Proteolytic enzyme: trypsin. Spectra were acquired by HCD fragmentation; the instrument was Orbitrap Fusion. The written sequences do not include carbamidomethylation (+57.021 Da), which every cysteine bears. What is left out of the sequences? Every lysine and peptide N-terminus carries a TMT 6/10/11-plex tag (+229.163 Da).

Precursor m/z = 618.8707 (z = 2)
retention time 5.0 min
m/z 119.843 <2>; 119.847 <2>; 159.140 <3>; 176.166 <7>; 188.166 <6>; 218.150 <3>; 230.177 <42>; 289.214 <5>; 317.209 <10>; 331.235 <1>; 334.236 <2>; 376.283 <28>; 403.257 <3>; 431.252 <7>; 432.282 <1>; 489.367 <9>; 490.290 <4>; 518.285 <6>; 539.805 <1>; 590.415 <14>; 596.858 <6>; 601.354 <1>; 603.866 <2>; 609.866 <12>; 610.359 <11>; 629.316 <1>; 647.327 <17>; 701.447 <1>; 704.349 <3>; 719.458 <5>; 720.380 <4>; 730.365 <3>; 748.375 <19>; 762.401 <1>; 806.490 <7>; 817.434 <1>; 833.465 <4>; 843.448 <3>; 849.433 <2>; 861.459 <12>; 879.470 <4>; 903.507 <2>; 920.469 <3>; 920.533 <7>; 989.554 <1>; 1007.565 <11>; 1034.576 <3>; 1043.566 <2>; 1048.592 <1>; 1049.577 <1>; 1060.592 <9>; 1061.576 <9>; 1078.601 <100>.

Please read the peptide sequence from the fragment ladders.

The precursor, m/z 618.8707 with charge state 2+, has neutral mass 1235.727 Da.

y series, read from the C-terminus, starting from water plus a proton (19.018):
y1 376.283: +357.265 = K(+229.16)
y2 489.367: +113.084 = L/I
y3 590.415: +101.048 = T
y4 719.458: +129.043 = E
y5 806.490: +87.032 = S
y6 920.533: +114.043 = N
From: last y ion; to: whole peptide (MH+); difference: 316.20 = S with the terminal +229.16

b ions in order from the N-terminus, measured from a proton (1.007):
b1 317.209: +316.202 = S with the terminal +229.16
b2 431.252: +114.043 = N
b3 518.285: +87.033 = S
b4 647.327: +129.042 = E
b5 748.375: +101.048 = T
b6 861.459: +113.084 = L/I
MH+ minus water minus the last b ion: 357.26 = K(+229.16)

So the match is SNSETIK, and its mass works out to 1235.713 Da. Telling L from I takes more than these masses.

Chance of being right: 99%
Peak assignments: 376.283 [y1]; 748.375 [b5]; 647.327 [b4]; 590.415 [y3]; 609.866 [parent-H2O^2]; 861.459 [b6]; 610.359 [parent-NH3^2]; 317.209 [b1]; 489.367 [y2]; 431.252 [b2]; 920.533 [y6]; 806.490 [y5]; 518.285 [b3]; 289.214 [a1]; 719.458 [y4]; 490.290 [a3]; 833.465 [a6]; 720.380 [a5]; 730.365 [b5-H2O]; 843.448 [b6-H2O]; 403.257 [a2]; 903.507 [y6-NH3]; 629.316 [b4-H2O]; 701.447 [y4-H2O]